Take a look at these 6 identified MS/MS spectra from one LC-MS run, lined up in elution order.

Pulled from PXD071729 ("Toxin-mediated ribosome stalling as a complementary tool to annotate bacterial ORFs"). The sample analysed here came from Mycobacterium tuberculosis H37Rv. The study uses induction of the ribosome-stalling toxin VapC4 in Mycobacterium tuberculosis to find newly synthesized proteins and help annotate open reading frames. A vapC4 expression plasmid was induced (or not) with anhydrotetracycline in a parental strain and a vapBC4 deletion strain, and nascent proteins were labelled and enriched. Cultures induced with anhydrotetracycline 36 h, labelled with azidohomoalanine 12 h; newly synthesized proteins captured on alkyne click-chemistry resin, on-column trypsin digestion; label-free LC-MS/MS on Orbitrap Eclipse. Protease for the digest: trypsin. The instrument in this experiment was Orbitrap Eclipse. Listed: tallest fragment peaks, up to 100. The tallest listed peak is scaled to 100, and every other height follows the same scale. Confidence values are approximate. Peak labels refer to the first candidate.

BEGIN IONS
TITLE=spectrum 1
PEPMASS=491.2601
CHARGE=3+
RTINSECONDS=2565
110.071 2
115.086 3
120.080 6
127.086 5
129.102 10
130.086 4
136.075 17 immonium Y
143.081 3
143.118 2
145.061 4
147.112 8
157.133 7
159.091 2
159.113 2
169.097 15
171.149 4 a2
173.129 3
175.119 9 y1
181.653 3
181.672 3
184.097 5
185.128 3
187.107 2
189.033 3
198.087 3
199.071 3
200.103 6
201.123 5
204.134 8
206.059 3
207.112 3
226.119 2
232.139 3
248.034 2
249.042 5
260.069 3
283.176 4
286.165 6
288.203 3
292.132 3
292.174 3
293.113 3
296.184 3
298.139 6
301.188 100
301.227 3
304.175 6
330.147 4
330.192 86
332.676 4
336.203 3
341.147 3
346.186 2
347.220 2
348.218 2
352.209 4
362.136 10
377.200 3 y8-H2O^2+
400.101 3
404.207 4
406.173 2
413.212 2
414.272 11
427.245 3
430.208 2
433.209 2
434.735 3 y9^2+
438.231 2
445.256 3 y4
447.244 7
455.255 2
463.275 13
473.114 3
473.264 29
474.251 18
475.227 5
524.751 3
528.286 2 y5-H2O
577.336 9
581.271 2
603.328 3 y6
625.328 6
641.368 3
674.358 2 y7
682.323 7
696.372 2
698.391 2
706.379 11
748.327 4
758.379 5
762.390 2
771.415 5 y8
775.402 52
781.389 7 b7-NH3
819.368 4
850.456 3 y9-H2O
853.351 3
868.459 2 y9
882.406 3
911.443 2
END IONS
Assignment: VVYQNPPAGTGVNR
Certainty: 90%
Modifications: none; From protein: Serine/threonine-protein kinase PknB (pknB, P9WI81); Location: 603-616; Organism: Mycobacterium tuberculosis; Order not shown by the fragments: V1-N5, G9-T10, G11-N13

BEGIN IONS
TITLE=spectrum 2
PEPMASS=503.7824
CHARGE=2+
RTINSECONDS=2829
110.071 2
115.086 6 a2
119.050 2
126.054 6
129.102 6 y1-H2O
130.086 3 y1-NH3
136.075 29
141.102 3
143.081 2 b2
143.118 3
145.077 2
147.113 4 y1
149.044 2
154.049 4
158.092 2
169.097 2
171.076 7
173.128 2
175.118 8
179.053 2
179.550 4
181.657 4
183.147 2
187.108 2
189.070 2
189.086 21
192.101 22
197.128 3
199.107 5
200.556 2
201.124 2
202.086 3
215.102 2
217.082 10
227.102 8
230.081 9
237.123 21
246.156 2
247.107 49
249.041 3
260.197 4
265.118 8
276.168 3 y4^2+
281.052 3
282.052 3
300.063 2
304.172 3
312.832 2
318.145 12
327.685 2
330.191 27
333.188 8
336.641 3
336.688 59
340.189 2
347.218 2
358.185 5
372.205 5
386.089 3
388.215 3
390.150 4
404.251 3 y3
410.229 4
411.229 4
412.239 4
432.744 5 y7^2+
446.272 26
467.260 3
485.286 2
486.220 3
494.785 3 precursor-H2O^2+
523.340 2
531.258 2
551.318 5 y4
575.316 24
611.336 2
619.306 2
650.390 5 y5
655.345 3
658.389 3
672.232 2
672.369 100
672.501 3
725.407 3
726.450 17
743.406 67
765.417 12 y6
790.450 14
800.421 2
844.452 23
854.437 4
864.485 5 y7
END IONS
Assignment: AAVDVFKEK
Certainty: 90%
Modifications: none; From protein: Nucleotide-binding protein Rv0566c (Rv0566c, P9WFK9); Location: 61-69; Organism: Mycobacterium tuberculosis; Order not shown by the fragments: K7-E8
Looks chimeric with: YTAPEISAR [z=2] - y1 (175.118) | y2 (246.156) | b2 (265.118) | y3 (333.188) | y4 (446.272) | y5 (575.316) | y6 (672.369) | y7 (743.406) | y8 (844.452)

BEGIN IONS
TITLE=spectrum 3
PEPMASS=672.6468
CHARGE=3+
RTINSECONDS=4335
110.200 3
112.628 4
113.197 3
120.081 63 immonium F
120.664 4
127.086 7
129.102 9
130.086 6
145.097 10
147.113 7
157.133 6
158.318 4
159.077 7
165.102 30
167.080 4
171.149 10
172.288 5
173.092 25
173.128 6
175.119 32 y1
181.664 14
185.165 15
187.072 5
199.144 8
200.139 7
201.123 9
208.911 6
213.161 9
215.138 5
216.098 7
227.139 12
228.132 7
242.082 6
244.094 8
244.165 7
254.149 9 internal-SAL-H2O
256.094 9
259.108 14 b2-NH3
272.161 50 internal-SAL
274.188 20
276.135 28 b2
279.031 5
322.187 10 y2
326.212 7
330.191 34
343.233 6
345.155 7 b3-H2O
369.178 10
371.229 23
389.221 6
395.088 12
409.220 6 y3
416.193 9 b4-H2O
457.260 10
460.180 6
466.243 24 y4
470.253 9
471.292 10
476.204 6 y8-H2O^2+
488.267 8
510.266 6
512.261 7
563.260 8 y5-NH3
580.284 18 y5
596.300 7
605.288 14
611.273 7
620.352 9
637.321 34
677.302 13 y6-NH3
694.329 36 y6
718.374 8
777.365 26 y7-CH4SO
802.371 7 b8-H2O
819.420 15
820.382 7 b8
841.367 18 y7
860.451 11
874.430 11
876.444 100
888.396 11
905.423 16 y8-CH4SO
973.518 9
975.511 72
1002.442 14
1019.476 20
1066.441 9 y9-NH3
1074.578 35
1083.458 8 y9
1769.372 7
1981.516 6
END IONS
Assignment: FQSALDGTLNQM(+15.99)NNGSFR
Certainty: 99%
Modifications: oxidation on M12; From protein: ESX-1 secretion-associated protein EspL (espL, P9WJB9); Location: 20-37; Organism: Mycobacterium tuberculosis; Order not shown by the fragments: F1-Q2, S3-T8, N10-Q11

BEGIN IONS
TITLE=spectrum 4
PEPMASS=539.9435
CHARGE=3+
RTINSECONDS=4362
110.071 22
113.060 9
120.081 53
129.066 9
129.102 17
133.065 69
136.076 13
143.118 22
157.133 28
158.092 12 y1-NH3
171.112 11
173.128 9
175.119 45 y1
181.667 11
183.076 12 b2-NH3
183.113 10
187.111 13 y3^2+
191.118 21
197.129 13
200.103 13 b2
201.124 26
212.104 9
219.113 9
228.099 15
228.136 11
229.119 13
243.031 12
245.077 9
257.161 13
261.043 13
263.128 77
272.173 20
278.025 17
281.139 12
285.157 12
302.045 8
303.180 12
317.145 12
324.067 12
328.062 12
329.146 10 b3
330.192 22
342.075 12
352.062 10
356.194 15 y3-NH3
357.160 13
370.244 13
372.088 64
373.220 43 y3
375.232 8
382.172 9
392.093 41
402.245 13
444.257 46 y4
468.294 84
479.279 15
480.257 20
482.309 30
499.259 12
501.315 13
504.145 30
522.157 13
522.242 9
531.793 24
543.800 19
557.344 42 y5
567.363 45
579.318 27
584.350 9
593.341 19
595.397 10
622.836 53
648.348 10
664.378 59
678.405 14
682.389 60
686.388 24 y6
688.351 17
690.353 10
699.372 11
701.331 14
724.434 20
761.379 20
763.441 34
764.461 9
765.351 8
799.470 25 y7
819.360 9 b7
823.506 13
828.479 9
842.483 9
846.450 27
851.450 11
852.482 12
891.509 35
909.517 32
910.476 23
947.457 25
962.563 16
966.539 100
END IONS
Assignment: AQEIM(+15.99)TELEIAPTR
Certainty: 90%
Modifications: oxidation on M5; From protein: Integration host factor (mihF, P71658); Location: 72-85; Organism: Mycobacterium tuberculosis; Order not shown by the fragments: A1-Q2, I4-E7, P12-T13
Looks chimeric with: STGAVALFSAR [z=2] - b4 (317.145) | y4 (480.257) | y5 (593.341) | y6 (664.378) | y9 (891.509)

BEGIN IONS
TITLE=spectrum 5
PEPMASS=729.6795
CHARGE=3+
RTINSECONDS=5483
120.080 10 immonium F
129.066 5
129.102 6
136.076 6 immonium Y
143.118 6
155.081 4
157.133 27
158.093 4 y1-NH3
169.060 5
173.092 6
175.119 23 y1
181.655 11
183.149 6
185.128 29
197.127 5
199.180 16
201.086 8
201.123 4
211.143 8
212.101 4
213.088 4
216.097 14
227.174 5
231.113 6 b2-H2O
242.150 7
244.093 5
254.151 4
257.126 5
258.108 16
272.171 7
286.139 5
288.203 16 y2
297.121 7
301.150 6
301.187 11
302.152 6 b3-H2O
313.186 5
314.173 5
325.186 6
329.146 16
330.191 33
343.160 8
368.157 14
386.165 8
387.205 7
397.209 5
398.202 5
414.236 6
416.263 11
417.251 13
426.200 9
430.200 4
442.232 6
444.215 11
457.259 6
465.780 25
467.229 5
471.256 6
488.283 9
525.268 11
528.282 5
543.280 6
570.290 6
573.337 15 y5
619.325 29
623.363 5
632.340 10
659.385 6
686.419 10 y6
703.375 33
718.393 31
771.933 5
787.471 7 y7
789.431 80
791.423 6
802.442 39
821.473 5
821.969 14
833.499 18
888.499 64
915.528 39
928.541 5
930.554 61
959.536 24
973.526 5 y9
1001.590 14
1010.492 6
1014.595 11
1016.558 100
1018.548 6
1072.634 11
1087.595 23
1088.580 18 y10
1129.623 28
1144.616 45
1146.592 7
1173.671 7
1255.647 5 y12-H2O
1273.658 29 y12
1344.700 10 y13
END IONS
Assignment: FTAYDGSTAGQDDATLGLDLR
Certainty: 90%
Modifications: none; From protein: Probable fatty acid methyltransferase Rv3720 (Rv3720, O69687); Location: 25-45; Organism: Mycobacterium tuberculosis; Order not shown by the fragments: F1-T8, G10-Q11, D13-A14, G17-D19
Looks chimeric with: IAEGAGAVAVMALER [z=2] - b2 (185.128) | b3 (314.173) | b5 (442.232) | y4 (488.283) | b7 (570.290) | y5 (619.325) | y6 (718.393) | y7 (789.431) | y8 (888.499) | y9 (959.536) | y10 (1016.558) | y11 (1087.595) | y12 (1144.616)

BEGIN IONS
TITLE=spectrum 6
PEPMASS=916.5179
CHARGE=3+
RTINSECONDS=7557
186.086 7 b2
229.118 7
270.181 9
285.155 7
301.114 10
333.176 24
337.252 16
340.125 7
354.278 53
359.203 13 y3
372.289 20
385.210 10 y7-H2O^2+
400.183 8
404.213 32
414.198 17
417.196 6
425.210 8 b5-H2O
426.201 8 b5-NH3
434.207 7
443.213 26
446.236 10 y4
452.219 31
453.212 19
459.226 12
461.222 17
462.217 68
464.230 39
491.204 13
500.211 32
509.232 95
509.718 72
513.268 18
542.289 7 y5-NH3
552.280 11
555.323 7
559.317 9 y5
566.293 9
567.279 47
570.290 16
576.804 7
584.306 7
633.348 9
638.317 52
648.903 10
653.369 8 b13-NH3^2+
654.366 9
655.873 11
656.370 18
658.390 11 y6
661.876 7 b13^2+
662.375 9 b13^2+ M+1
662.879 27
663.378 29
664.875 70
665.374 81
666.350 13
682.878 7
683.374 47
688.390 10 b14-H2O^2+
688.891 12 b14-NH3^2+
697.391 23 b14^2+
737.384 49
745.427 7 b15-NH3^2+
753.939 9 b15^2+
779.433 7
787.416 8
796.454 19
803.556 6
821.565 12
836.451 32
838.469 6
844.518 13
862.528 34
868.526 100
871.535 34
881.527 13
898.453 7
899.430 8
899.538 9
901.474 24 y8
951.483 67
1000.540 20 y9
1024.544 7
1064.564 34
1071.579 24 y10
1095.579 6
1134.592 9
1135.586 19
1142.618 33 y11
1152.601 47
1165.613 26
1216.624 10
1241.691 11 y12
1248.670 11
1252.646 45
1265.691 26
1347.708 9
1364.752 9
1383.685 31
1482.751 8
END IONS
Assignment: QGSAVLIRPLTADALVAAVNEVLSSPR
Certainty: 90%
Modifications: none; From protein: Possible alanine rich transferase (Rv2739c, O33282); Location: 332-358; Organism: Mycobacterium tuberculosis; Order not shown by the fragments: Q1-G2, S3-D13, N20-E21, S25-R27